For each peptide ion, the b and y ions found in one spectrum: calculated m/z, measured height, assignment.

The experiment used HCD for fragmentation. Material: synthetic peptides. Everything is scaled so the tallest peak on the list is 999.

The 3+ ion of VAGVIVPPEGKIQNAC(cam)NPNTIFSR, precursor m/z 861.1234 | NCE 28
[
171.113 : 25 (b2)
175.119 : 8 (y1)
228.134 : 104 (b3)
262.151 : 8 (y2)
327.203 : 140 (b4)
409.219 : 21 (y3)
417.727 : 4 (y7++)
440.287 : 197 (b5)
522.303 : 11 (y4)
539.355 : 61 (b6)
623.351 : 9 (y5)
737.394 : 3 (y6)
834.447 : 54 (y7)
860.433 : 15 (y15++)
924.955 : 9 (y16++)
948.490 : 16 (y8)
973.481 : 59 (y17++)
1022.007 : 999 (y18++)
1071.542 : 138 (y19++)
1108.520 : 19 (y9)
1128.084 : 49 (y20++)
1177.618 : 4 (y21++)
1179.557 : 14 (y10)
1206.129 : 11 (y22++)
1241.647 : 2 (y23++)
1293.600 : 19 (y11)
1421.659 : 26 (y12)
1534.743 : 10 (y13)
1719.859 : 4 (y15)
1945.955 : 7 (y17)
]

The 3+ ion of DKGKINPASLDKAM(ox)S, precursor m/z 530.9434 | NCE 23
[
106.050 : 33 (y1)
244.129 : 64 (b2)
253.085 : 29 (y2)
324.122 : 22 (y3)
328.690 : 19 (b6++)
340.668 : 19 (y6++)
377.216 : 54 (b7++)
384.184 : 33 (y7++)
412.735 : 999 (b8++)
429.246 : 14 (b4)
452.217 : 28 (y4)
456.251 : 172 (b9++)
468.229 : 168 (y9++)
512.793 : 115 (b10++)
542.330 : 21 (b5)
567.244 : 173 (y5)
570.306 : 28 (b11++)
634.354 : 20 (b12++)
656.373 : 75 (b6)
669.872 : 37 (b13++)
674.350 : 351 (y13++)
680.328 : 154 (y6)
743.390 : 52 (b14++)
767.360 : 703 (y7)
824.462 : 28 (b8)
838.398 : 23 (y8)
911.495 : 14 (b9)
935.450 : 26 (y9)
]

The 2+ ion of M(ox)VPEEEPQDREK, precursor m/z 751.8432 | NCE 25
[
147.113 : 8 (y1)
247.111 : 140 (b2)
344.164 : 5 (b3)
432.257 : 36 (y3)
473.206 : 11 (b4)
515.744 : 9 (y8++)
547.283 : 8 (y4)
602.249 : 17 (b5)
628.791 : 999 (y10++)
678.326 : 6 (y11++)
678.790 : 9 (b11++)
731.292 : 36 (b6)
772.395 : 99 (y6)
901.437 : 42 (y7)
956.403 : 5 (b8)
1030.480 : 33 (y8)
1071.430 : 15 (b9)
1159.523 : 14 (y9)
1256.575 : 382 (y10)
1356.574 : 5 (b11)
]

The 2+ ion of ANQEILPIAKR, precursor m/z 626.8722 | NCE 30
[
175.119 : 128 (y1)
186.087 : 118 (b2)
292.698 : 26 (y5++)
303.214 : 65 (y2)
314.146 : 165 (b3)
349.240 : 9 (y6++)
374.251 : 63 (y3)
443.188 : 274 (b4)
470.303 : 12 (y8++)
487.335 : 25 (y4)
534.332 : 131 (y9++)
556.273 : 126 (b5)
584.388 : 999 (y5)
591.354 : 120 (y10++)
669.357 : 37 (b6)
697.472 : 649 (y6)
810.556 : 552 (y7)
939.599 : 452 (y8)
1067.657 : 137 (y9)
]

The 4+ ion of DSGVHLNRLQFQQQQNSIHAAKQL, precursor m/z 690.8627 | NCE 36
[
132.102 : 785 (y1)
203.066 : 327 (b2)
260.088 : 763 (b3)
260.160 : 477 (y2)
334.198 : 539 (y6++)
359.156 : 172 (b4)
388.255 : 424 (y3)
423.223 : 103 (b11+++)
440.225 : 280 (b8++)
459.293 : 280 (y4)
496.215 : 970 (b5)
496.767 : 167 (b9++)
530.330 : 278 (y5)
555.307 : 105 (y10++)
560.797 : 999 (b10++)
609.299 : 409 (b6)
634.331 : 709 (b11++)
667.389 : 748 (y6)
683.365 : 148 (y12++)
698.360 : 770 (b12++)
747.395 : 234 (y13++)
762.389 : 728 (b13++)
826.419 : 372 (b14++)
834.430 : 216 (b22+++)
890.448 : 305 (b15++)
947.469 : 261 (b16++)
990.985 : 181 (b17++)
992.527 : 190 (b9)
1120.586 : 218 (b10)
]

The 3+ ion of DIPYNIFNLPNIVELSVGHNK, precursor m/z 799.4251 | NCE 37
[
147.113 : 111 (y1)
229.118 : 444 (b2)
261.156 : 511 (y2)
326.171 : 89 (b3)
398.215 : 382 (y3)
455.236 : 858 (y4)
554.305 : 451 (y5)
603.277 : 220 (b5)
641.337 : 995 (y6)
653.859 : 309 (y12++)
710.401 : 105 (y13++)
716.361 : 187 (b6)
754.421 : 719 (y7)
863.430 : 308 (b7)
883.463 : 999 (y8)
977.473 : 84 (b8)
982.532 : 881 (y9)
1090.557 : 102 (b9)
1095.616 : 245 (y10)
1209.659 : 200 (y11)
1306.711 : 835 (y12)
]

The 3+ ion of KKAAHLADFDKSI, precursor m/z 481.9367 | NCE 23
[
129.102 : 800 (b2++)
132.102 : 165 (y1)
219.134 : 493 (y2)
257.197 : 52 (b2)
268.669 : 210 (b5++)
325.211 : 855 (b6++)
347.229 : 122 (y3)
360.729 : 606 (b7++)
418.243 : 307 (b8++)
454.740 : 188 (y8++)
462.256 : 55 (y4)
491.777 : 88 (b9++)
523.269 : 33 (y9++)
536.330 : 323 (b5)
549.291 : 372 (b10++)
558.788 : 53 (y10++)
594.306 : 356 (y11++)
609.324 : 216 (y5)
613.338 : 903 (b11++)
656.854 : 237 (b12++)
658.354 : 999 (y12++)
724.351 : 506 (y6)
795.388 : 625 (y7)
908.472 : 109 (y8)
982.547 : 27 (b9)
1097.574 : 74 (b10)
]

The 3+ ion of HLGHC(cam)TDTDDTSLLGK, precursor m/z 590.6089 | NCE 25
[
147.113 : 95 (y1)
204.134 : 463 (y2)
223.119 : 37 (b4++)
251.150 : 219 (b2)
303.134 : 410 (b5++)
317.218 : 199 (y3)
353.658 : 466 (b6++)
411.172 : 999 (b7++)
430.302 : 39 (y4)
445.231 : 313 (b4)
461.695 : 378 (b8++)
475.245 : 44 (y9++)
517.334 : 132 (y5)
519.209 : 396 (b9++)
576.722 : 463 (b10++)
605.261 : 34 (b5)
618.382 : 275 (y6)
627.246 : 197 (b11++)
663.298 : 209 (y12++)
670.762 : 300 (b12++)
727.304 : 233 (b13++)
731.828 : 40 (y13++)
733.409 : 332 (y7)
760.338 : 421 (y14++)
783.846 : 168 (b14++)
812.357 : 96 (b15++)
816.880 : 428 (y15++)
821.336 : 111 (b7)
848.436 : 488 (y8)
949.484 : 512 (y9)
1064.511 : 414 (y10)
1165.558 : 260 (y11)
1325.589 : 42 (y12)
]

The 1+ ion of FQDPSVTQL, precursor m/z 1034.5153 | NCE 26
[
260.160 : 33 (y2)
276.134 : 76 (b2)
361.208 : 130 (y3)
391.161 : 217 (b3)
575.246 : 97 (b5)
644.361 : 999 (y6)
674.314 : 837 (b6)
759.388 : 265 (y7)
775.362 : 513 (b7)
903.421 : 484 (b8)
]